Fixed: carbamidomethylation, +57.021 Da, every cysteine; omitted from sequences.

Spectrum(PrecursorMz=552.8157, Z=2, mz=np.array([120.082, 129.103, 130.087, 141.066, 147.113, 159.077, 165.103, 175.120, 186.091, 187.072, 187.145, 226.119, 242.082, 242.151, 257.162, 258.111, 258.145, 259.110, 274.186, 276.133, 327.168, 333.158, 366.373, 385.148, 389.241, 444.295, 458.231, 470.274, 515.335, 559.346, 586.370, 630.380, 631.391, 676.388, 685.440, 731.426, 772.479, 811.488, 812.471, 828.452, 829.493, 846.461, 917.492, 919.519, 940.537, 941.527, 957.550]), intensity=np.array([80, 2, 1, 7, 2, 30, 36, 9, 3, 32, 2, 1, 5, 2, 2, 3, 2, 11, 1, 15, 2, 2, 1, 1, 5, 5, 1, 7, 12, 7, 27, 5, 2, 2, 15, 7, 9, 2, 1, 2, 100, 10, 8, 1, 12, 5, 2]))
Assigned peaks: 120.082 imm F; 175.120 y1; 242.151 int. VAA; 257.162 y2-NH3; 258.145 int. SVA; 259.110 b2-NH3; 274.186 y2; 276.133 b2; 333.158 b3; 444.295 y4; 470.274 y10-H2O++; 515.335 y5; 586.370 y6; 685.440 y7; 772.479 y8; 811.488 y9-H2O; 812.471 y9-NH3; 829.493 y9; 940.537 y10-NH3; 957.550 y10
Possible sequences: {"FQGSVAAAVVR": 0.99}
Chemical formula: C49H81N15O14 | Theoretical neutral mass: 1103.6087 Da | Error: +7.3 ppm | Share of listed intensity explained: 64% | Bonds covered: 9 of 10 | Precursor neutral mass: 1103.617 Da | Residues whose order the peaks leave open: A8-V9

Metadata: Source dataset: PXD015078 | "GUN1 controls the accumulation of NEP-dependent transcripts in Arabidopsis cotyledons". Sample from Arabidopsis thaliana. Sample conditions: strain: Col-0; genotype: wild type; material: seedlings (cotyledons); treatment: lincomycin; time: 6 days after sowing; extract: soluble protein fraction. The sample was digested using trypsin. MS used: Q Exactive.